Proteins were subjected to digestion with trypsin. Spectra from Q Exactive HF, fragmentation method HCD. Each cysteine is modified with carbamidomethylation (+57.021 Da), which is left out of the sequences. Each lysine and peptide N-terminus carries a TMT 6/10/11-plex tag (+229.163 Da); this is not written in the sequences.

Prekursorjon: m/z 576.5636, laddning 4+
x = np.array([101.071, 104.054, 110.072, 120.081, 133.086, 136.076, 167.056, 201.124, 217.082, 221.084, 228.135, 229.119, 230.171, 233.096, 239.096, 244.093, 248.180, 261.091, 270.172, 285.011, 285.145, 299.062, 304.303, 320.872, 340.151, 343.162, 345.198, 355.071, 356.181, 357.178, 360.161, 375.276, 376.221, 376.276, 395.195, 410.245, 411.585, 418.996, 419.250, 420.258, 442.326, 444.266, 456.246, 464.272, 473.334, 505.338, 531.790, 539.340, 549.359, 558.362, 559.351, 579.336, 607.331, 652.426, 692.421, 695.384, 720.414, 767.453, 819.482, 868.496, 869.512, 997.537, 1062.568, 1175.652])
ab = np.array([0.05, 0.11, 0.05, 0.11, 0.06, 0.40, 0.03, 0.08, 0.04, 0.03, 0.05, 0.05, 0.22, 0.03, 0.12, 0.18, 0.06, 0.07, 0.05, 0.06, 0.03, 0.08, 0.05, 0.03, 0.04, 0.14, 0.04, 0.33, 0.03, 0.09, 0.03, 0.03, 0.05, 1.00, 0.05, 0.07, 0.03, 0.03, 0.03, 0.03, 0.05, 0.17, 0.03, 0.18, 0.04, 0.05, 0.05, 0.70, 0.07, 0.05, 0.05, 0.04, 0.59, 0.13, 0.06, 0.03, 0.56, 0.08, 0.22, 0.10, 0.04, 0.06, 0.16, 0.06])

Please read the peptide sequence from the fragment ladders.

The precursor at m/z 576.5636, charge 4+, has a neutral mass of 2302.225 Da.

y ions: C-terminus first, starting mass water plus a proton (19.018):
y1 376.276: +357.258 = K(+229.16)
y2 539.340: +163.064 = Y
y3 652.426: +113.086 = L/I
y4 767.453: +115.027 = D
y5 868.496: +101.043 = T
y6 997.537: +129.041 = E
What is left from the last y ion to MH+: 1305.70 = an unassigned stretch

Take a proton (1.007) as the start and read the b series from the N-terminus:
b1 345.198: +344.191 = D with the terminal +229.16
b2 444.266: +99.068 = V
b3 607.331: +163.065 = Y
b4 720.414: +113.083 = L/I
b5 819.482: +99.068 = V
b7 1062.568: +243.086 = a gap, perhaps D + Q, or E + N, or G + W
b8 1175.652: +113.084 = L/I

From b 1175.652, y 997.537 and the neutral mass: 131.05 = M

Together the steps give DVYLV<243.086>LMETDLYK, with each open stretch written as its mass. Read L as L or I.

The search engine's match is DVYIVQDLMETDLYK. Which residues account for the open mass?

Gap 243.086 -> QD (243.086)
Peptide mass: 2302.217 Da (calculated).

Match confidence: confident
Peak labels: 101.071 (imm Q); 104.054 (imm M); 136.076 (imm Y); 201.124 (internal DL-CO); 217.082 (internal TD); 228.135 (internal VQ); 229.119 (internal DL); 230.171 (tag ion); 233.096 (internal ME-CO); 244.093 (internal QD); 261.091 (internal ME); 270.172 (y2 2+); 343.162 (internal VQD); 345.198 (b1); 357.178 (internal QDL); 360.161 (internal DLM); 376.221 (internal VYI); 376.276 (y1); 444.266 (b2); 456.246 (internal IVQD); 539.340 (y2); 579.336 (a3); 607.331 (b3); 652.426 (y3); 692.421 (a4); 720.414 (b4); 767.453 (y4); 819.482 (b5); 868.496 (y5); 997.537 (y6); 1062.568 (b7); 1175.652 (b8)